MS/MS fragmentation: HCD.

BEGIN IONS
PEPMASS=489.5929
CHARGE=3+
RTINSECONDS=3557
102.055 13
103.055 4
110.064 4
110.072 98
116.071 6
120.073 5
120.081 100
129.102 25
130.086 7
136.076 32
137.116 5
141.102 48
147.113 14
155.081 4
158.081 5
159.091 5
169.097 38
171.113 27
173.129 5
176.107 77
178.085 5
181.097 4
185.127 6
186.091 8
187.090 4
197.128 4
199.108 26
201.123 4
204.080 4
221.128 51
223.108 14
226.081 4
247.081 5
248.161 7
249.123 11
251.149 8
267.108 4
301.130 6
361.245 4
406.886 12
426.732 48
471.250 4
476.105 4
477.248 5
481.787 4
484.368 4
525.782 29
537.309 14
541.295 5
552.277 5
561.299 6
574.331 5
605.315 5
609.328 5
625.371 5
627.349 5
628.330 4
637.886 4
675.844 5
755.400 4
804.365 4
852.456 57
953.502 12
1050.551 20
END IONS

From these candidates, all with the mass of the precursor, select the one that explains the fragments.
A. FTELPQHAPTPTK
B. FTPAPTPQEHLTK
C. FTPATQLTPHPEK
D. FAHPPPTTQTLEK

Candidate B. Matching the b and y ions to the spectrum gives 3 for A, 12 for B, 5 for C and 1 for D.

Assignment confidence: firm
Annotation:
120.081 imm F
110.072 imm H
852.456 y7
221.128 a2
141.102 int PA-28
426.732 y7^2
169.097 int PA
525.782 y9^2
171.113 int TP-28
199.108 int TP
129.102 y1-18
1050.551 y9
147.113 y1
102.055 imm E
953.502 y8
406.886 y11^3
249.123 b2
251.149 int HL
248.161 y2
130.086 y1-17
116.071 y2-17^2
561.299 y10^2
609.328 y5-18
627.349 y5
755.400 y6
361.245 y3
267.108 int EH
181.097 int TP-18